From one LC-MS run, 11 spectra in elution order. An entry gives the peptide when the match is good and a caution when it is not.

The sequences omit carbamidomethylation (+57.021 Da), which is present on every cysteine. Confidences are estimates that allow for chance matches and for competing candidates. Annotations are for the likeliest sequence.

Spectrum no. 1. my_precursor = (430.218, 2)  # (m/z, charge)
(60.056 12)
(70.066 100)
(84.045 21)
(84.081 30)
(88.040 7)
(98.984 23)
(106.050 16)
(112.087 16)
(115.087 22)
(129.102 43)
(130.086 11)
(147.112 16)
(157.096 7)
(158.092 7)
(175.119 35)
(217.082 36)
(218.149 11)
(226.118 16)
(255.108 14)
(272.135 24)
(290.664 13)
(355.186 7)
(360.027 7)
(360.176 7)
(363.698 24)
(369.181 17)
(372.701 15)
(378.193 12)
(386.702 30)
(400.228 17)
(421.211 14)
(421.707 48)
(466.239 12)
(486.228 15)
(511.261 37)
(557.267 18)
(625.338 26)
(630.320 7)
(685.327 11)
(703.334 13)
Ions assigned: y1 = 106.050, y6++ = 372.701, b2 = 272.135, b3 = 400.228, b5 = 625.338, y2-H2O = 217.082, y6-H2O++ = 363.698, b2-NH3 = 255.108, b6-NH3++ = 369.181, a1 = 88.040, parent-H2O++ = 421.211, parent-NH3++ = 421.707, int(PQ) = 226.118, Imm-P = 70.066, Imm-E-H2O = 84.045, Imm-K-NH3 = 84.081, Imm-R-NH3 = 112.087
Suggested sequence: DRKPQES
Confidence: 75%
Also possible: -

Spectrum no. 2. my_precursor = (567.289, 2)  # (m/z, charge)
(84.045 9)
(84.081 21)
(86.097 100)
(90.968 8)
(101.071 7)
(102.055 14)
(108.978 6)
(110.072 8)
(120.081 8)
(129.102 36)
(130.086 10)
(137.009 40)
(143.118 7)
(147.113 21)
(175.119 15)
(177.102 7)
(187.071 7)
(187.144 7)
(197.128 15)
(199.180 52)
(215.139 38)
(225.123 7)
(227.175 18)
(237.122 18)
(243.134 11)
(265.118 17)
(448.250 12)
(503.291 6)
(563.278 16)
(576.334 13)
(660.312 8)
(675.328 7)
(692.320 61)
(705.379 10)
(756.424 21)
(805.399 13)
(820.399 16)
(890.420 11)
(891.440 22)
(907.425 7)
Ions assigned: y1 = 147.113, y5 = 576.334, y6 = 705.379, y7 = 820.399, y8 = 891.440, b2 = 243.134, y1-H2O = 129.102, y1-NH3 = 130.086, b2-H2O = 225.123, a1 = 102.055, a2 = 215.139, Imm-E-H2O = 84.045, Imm-K-NH3 = 84.081, Imm-L/I = 86.097, Imm-Q = 101.071
Suggested sequence: ELADESQTLK
Confidence: 90%
Also possible: -

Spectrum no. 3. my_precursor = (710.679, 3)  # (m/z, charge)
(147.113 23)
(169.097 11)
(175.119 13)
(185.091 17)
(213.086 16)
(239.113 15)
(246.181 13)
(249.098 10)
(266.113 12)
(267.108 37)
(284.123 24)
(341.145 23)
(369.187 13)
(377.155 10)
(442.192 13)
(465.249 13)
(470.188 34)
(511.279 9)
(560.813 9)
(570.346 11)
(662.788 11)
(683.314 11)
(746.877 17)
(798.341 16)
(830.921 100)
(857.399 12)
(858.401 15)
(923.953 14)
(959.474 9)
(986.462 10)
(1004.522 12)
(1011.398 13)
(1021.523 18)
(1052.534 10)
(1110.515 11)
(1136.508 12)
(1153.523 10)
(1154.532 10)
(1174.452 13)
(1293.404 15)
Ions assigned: none
Suggested sequence: unidentified

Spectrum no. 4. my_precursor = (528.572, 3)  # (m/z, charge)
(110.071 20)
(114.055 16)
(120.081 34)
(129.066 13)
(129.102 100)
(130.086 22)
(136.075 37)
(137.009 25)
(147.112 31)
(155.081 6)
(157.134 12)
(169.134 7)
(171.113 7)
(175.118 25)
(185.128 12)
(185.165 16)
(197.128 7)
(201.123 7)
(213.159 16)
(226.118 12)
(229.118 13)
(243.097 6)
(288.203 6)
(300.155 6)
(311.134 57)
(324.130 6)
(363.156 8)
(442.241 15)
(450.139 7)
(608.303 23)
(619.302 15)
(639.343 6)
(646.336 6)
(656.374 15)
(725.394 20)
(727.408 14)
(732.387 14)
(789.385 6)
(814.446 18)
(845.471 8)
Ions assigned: none
Suggested sequence: unknown

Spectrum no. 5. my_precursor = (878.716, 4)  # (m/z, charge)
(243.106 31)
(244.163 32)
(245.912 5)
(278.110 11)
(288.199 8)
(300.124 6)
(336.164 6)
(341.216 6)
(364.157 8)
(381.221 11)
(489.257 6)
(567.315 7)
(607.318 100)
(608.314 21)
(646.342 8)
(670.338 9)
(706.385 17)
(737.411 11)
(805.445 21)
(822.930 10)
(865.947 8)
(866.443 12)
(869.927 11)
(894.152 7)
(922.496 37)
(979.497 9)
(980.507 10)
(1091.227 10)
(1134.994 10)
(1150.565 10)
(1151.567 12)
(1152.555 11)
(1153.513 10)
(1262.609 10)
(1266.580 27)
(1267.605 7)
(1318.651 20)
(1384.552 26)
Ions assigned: y2 = 244.163, y3 = 381.221, y5 = 607.318, y6 = 706.385, y7 = 805.445, y11 = 1262.609, y16++ = 865.947, y17++ = 922.496, b2 = 243.106, b3 = 300.124, int(PEH) = 364.157, int(PVKNQ) = 567.315, y16++ M+1 = 866.443
Suggested sequence: NQGSMVSEPVKNQGLVISGPVKDQDVVVPEHPK
Confidence: 90%
Also possible: -

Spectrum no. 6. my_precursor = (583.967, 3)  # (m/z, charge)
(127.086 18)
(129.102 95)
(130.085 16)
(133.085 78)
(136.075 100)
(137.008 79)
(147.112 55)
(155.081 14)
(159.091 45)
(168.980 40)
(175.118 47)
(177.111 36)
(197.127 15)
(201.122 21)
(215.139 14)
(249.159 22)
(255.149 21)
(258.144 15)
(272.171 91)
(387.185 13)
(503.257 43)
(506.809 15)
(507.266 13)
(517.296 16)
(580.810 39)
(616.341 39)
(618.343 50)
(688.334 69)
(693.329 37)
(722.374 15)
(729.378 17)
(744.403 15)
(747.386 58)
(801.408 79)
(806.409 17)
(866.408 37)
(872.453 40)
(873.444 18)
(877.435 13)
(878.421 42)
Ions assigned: y1 = 147.112, y4 = 517.296, y5 = 618.343, y6 = 747.386, y7 = 878.421, b6 = 688.334, b7 = 801.408, b8 = 872.453, y1-H2O = 129.102, y1-NH3 = 130.085, y2-H2O = 258.144, y3-NH3 = 387.185, y6-H2O = 729.378
Suggested sequence: KAMLDELAMETLQEK
Confidence: 90%
Also possible: -

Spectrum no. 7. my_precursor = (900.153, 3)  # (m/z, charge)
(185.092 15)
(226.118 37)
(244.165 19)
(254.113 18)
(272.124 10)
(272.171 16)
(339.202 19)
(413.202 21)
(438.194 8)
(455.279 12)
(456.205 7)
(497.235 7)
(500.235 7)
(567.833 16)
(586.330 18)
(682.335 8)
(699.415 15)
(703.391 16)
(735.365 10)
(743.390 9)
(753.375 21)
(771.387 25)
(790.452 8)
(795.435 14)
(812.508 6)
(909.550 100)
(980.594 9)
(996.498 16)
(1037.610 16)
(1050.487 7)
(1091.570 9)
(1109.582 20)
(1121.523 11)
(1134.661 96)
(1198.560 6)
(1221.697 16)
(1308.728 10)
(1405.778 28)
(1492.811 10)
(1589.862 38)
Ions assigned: none
Suggested sequence: none found

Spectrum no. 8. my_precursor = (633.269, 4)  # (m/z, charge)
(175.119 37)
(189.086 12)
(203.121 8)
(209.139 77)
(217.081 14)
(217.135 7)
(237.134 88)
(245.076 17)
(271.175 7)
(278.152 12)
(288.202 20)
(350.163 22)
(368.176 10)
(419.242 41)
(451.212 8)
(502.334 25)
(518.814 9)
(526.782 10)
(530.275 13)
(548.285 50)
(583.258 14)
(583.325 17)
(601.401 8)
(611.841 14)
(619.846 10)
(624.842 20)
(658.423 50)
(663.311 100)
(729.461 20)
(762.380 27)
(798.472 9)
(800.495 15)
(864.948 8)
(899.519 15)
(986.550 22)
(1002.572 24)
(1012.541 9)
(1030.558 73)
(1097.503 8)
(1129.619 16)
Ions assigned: none
Suggested sequence: not identified
Part of the spectrum fits: DTPALHMSPFAAGVTLLR (3+, m/z 633.00): y1 = 175.119, b2 = 217.081, y2 = 288.202, y4 = 502.334, y5 = 601.401, y6 = 658.423, y7 = 729.461, y8 = 800.495, b10 = 1097.503

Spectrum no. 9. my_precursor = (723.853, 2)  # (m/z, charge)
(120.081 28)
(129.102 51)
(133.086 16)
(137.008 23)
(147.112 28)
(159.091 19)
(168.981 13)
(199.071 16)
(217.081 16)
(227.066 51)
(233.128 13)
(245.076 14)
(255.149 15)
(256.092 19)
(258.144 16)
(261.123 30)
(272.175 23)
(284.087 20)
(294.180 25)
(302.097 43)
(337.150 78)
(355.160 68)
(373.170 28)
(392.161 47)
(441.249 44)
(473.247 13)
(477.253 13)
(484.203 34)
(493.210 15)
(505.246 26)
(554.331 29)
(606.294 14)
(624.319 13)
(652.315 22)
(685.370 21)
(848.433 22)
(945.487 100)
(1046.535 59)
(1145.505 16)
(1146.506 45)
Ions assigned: y1 = 147.112, y2 = 294.180, y3 = 441.249, y4 = 554.331, y5 = 685.370, y6 = 848.433, y7 = 945.487, y7++ = 473.247, y8 = 1046.535, b2 = 245.076, b3 = 302.097, y1-H2O = 129.102, b2-H2O = 227.066, b3-H2O = 284.087, b5-H2O = 484.203, a2 = 217.081, int(PY-CO) = 233.128, int(GVT) = 258.144, int(PY) = 261.123, int(DGVT) = 373.170, int(PYM) = 392.161, int(TPYM) = 493.210, int(PYMI) = 505.246, int(PYMIF) = 652.315, Imm-F = 120.081
Suggested sequence: EDGVTPYMIFFK
Confidence: 98%
Also possible: -

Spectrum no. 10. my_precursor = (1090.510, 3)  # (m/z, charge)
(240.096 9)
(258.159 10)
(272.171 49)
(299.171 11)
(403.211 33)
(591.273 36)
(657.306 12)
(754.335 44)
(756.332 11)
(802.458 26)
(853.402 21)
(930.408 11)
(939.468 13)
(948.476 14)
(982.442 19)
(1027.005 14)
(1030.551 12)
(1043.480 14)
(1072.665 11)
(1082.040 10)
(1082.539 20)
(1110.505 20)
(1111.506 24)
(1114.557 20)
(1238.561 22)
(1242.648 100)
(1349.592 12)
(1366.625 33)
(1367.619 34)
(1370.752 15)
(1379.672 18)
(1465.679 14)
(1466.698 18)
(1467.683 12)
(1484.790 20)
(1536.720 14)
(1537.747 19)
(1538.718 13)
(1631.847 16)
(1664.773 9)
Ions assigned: none
Suggested sequence: unknown
Part of the spectrum fits: VAEDLESEGLMAEEVQAVQQQEVYGMMPR (3+, m/z 1089.51): y2 = 272.171, y3 = 403.211, y5 = 591.273, b6 = 657.306, y6 = 754.335, y7 = 853.402, b9 = 930.408, y8 = 982.442, y9 = 1110.505, y10 = 1238.561, y11 = 1366.625, y13 = 1536.720

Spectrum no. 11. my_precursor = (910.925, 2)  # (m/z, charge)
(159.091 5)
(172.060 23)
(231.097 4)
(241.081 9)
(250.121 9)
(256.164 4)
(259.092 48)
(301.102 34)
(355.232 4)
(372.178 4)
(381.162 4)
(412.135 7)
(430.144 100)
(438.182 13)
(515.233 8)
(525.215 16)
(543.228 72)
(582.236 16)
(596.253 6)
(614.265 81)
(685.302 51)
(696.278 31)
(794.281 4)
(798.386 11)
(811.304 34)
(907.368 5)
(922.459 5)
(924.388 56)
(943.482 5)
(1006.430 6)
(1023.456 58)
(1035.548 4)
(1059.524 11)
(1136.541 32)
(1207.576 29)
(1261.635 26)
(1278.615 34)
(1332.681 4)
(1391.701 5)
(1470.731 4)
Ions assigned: none
Suggested sequence: unknown
Part of the spectrum fits: RLSLESEGAGEGAAAAPELSALEEAFR (3+, m/z 911.12): y8 = 922.459, b9 = 943.482, y9 = 1035.548, y11 = 1261.635, y12 = 1332.681

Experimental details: Organisms in this study: Macaca mulatta and Rattus norvegicus. Recorded for this sample: material: dorsolateral prefrontal cortex; time: 25.3 years of age; age group: aged; extract: heat-stable fraction, total lysate (unenriched). Proteolytic enzyme: trypsin. Instrument | Q Exactive.